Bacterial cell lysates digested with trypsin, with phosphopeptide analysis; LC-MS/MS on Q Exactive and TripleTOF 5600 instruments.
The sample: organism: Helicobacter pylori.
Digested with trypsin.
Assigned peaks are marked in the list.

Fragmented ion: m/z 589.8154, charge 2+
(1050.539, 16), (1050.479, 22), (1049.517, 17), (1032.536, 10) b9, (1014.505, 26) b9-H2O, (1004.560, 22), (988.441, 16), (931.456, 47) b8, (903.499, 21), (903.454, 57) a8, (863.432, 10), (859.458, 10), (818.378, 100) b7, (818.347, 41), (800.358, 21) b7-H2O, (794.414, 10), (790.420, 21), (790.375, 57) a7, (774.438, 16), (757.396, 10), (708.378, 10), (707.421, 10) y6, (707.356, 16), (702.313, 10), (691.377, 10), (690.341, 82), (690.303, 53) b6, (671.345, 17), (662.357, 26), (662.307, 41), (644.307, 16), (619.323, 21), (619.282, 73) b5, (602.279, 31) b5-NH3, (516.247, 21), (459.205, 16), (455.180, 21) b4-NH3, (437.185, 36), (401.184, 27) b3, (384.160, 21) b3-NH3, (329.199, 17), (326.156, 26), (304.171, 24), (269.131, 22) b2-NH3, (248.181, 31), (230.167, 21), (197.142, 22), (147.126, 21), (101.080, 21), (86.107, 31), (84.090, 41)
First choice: ERDAFAQLTK
ID confidence: 0.99
Modifications: none
Elemental formula: C51H83N15O17
Calculated monoisotopic mass: 1177.6091 Da
Intensity explained: 42%
Backbone bonds with an ion: 7 of 9
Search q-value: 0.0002
Order not fixed by the main ion series: E1-D3